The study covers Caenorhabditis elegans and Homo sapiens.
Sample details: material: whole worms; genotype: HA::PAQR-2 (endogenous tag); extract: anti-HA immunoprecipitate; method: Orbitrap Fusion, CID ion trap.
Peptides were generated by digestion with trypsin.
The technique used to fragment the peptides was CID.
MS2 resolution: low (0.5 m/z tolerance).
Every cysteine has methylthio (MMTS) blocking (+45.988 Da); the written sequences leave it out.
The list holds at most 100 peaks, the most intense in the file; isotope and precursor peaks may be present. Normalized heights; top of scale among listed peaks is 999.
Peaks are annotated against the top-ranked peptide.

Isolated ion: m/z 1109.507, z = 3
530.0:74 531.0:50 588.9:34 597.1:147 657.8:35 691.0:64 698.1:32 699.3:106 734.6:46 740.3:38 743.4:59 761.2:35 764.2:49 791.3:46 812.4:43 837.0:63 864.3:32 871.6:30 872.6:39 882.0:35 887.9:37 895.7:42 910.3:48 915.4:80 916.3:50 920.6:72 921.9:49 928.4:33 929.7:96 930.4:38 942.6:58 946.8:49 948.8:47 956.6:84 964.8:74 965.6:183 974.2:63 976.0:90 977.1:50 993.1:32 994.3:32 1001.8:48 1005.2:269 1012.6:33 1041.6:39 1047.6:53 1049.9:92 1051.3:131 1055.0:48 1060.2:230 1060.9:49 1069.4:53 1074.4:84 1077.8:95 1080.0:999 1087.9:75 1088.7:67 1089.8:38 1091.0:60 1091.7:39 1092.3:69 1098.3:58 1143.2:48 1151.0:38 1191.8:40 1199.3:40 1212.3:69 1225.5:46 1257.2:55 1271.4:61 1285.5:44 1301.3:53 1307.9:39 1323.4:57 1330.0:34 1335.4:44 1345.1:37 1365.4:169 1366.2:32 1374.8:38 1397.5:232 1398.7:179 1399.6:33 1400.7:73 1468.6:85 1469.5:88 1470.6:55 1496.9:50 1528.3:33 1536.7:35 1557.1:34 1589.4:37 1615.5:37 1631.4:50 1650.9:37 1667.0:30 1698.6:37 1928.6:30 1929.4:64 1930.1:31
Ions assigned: 597.1 y5, 1397.5 y13, 699.3 y13(2+), 1468.6 y14 +A, 791.3 y15(2+) +I, 530.0 b5, 1271.4 b12, 929.7 b17(2+), 1928.6 b18 +A, 964.8 b18(2+), 1077.8 b20(2+) +PE, 1365.4 b26(2+), 956.6 b18-NH3(2+), 1005.2 b19-NH3(2+), 1469.5 b28-NH3(2+) or b28-H2O(2+)
What it could be: {"GNWGDQKDELAGETENIAPEGAESTEPEVPR as its M+1 isotope": 0.70, "GNWGDQKDELAGETEN[+0.9840]IAPEGAESTEPEVPR": 0.05}
Deamidation and a 13C precursor both add about 1 Da.
Neutral mass: 3325.499 Da (M+1 peak)